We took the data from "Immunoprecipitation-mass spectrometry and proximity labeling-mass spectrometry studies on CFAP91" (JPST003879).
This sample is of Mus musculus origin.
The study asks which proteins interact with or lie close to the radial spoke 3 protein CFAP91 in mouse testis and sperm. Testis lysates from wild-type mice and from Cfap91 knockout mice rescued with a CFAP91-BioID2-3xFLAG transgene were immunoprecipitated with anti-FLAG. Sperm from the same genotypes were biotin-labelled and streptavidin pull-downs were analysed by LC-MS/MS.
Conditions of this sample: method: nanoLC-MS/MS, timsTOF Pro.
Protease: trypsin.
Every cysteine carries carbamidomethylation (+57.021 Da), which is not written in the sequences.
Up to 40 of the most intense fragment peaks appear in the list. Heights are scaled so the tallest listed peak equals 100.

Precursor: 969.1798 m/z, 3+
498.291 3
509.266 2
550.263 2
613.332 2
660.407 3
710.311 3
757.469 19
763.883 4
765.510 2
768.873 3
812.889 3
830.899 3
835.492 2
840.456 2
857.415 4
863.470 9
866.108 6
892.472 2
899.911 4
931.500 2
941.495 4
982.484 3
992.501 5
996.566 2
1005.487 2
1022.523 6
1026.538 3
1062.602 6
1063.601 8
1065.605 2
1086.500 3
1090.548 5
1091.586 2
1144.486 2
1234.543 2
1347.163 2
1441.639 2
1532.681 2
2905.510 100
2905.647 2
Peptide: LVVWDIHYPSSTSSSAISAFPFIKPR
How sure: very likely
Other candidates: -
Share of listed intensity explained: 65%
Backbone bonds with an ion: 8 of 25
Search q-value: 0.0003
Protein match: Cilia- and flagella-associated protein 251 (Cfap251, E9Q743)
Location: 619-644
Taxon: Mus musculus
Ion assignments: 613.332 (b5); 660.407 (y5); 757.469 (y6); 863.470 (b7); 931.500 (y18-H2O++); 992.501 (b19-H2O++); 1026.538 (b8); 1062.602 (y9); 1090.548 (y20++); 1347.163 (y24++); 2905.510 (prec)